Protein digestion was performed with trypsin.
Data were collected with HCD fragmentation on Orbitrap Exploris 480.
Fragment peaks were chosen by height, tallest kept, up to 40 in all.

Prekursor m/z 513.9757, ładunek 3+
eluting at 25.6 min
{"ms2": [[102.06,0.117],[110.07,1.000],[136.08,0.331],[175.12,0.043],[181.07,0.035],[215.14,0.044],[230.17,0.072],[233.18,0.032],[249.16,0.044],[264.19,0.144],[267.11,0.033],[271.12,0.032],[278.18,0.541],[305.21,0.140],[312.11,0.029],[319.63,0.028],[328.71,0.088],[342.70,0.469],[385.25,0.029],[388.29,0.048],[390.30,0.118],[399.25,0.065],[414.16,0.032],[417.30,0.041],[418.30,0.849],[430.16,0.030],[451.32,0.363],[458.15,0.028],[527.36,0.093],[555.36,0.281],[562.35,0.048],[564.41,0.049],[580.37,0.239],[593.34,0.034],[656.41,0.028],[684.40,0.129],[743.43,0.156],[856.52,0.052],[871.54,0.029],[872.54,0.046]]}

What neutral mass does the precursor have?
1538.905 Da, which is the difference m/z − 1.00728 multiplied by 3.

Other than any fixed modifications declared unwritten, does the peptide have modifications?
Affirmative: a TMTpro tag on the N-terminus and a TMTpro tag on K7.

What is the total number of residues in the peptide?
7 residues long.

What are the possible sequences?
(+304.21)-LHELYEK(+304.21)
Assignment confidence: 0.99

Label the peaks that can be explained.
immonium E = 102.06, immonium H = 110.07, immonium Y = 136.08, HE internal = 267.11, b2++ = 278.18, cleaved tag = 305.21, b3++ = 342.70, a1+ = 390.30, b4++ = 399.25, b1+ = 418.30, y1+ = 451.32, a2+ = 527.36, b2+ = 555.36, y2-H2O+ = 562.35, y2+ = 580.37, a3+ = 656.41, b3+ = 684.40, y3+ = 743.43, y4+ = 856.52

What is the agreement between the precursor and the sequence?
The m/z should be 513.9724 in theory, so the error is +6.4 ppm.

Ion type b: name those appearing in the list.
b1, b2, b3 and b4.

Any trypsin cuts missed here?
Count: 0.

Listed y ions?
y1, y2, y3 and y4.